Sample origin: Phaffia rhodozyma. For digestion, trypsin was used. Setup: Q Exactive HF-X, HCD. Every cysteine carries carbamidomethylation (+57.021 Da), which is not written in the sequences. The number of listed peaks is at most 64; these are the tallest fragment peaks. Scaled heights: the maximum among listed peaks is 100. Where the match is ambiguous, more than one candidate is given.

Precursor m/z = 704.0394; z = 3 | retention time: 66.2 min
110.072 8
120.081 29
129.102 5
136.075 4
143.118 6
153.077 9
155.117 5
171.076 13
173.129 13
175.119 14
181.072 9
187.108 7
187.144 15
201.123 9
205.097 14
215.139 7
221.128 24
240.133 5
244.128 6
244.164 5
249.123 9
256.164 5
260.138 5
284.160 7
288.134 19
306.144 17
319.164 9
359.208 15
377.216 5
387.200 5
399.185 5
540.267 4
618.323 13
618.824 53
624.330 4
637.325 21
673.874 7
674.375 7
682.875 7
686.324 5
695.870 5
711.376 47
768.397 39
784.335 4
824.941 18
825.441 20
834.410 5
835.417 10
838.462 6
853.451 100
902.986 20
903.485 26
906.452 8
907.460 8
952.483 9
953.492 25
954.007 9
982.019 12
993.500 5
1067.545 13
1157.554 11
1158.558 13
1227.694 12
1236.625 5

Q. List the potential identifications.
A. FGTVGLNPTRPAYVPPHMR (99%)

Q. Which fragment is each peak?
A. 110.072 is H immonium; 120.081 is F immonium; 136.075 is Y immonium; 173.129 is TV-CO internal; 175.119 is y1; 201.123 is TV internal; 205.097 is b2; 288.134 is b3-H2O; 306.144 is b3; 319.164 is y5^2; 387.200 is b4-H2O; 540.267 is y4; 637.325 is y5; 711.376 is y12^2; 768.397 is y13^2; 824.941 is y14^2; 825.441 is b16-H2O^2; 853.451 is y15^2; 982.019 is y18^2; 1067.545 is y9

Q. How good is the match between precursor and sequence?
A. Taking 704.0387 as the calculated m/z, the error equals +1.0 ppm.

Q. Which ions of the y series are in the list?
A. y1, y4, y5, y9, y12, y13, y14, y15 and y18.

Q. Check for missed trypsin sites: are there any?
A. No missed cleavages.

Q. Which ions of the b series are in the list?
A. b2 and b3.